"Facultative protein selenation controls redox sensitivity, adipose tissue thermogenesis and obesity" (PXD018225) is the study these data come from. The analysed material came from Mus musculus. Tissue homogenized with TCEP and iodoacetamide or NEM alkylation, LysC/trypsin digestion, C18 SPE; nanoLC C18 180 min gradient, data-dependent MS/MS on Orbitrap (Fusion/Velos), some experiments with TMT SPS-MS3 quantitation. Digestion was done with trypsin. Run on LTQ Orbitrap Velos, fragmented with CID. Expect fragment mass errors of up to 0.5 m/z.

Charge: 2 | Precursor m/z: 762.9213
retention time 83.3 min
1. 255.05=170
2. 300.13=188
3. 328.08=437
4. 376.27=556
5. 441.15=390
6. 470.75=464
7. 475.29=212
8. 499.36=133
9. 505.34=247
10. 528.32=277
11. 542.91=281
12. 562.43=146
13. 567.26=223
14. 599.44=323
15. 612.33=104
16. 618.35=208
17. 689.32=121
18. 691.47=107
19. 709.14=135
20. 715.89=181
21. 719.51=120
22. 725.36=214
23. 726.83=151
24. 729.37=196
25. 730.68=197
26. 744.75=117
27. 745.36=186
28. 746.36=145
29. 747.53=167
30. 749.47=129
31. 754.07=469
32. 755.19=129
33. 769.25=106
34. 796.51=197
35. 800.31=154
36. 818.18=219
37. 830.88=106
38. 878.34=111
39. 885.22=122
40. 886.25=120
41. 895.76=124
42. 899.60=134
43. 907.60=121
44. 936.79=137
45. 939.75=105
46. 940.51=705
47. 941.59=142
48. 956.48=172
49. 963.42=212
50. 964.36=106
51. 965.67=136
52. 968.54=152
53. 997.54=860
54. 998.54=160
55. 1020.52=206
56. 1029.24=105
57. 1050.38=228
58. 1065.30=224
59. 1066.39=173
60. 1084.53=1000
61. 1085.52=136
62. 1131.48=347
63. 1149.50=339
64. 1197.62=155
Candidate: C(nem)VLSGPPQLEK(tmt) [0.99]
Modifications: N-ethylmaleimide on C1 and a TMT 6/10/11-plex tag on K11 | Formula: C65[13C]4H114N15[15N]O20S | Calculated monoisotopic mass: 1523.8221 Da | Precursor error: +3.9 ppm | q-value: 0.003 | Protein: Zinc phosphodiesterase ELAC protein 2 (Elac2, Q80Y81) | Observed mass: 1523.828 Da | Order not fixed by the main ion series: C1-V2, P6-Q8
Interpreted peaks:
376.27 → y1
505.34 → y2
618.35 → y3
940.51 → y6
470.75 → y6++
997.54 → y7
499.36 → y7++
1084.53 → y8
542.91 → y8++
1197.62 → y9
599.44 → y9++
328.08 → b2
441.15 → b3
528.32 → b4
1020.52 → b9
1149.50 → b10
729.37 → y4-NH3
567.26 → b5-H2O
1131.48 → b10-H2O
300.13 → a2
754.07 → precursor-H2O++
941.59 → y6 M+1
998.54 → y7 M+1
1085.52 → y8 M+1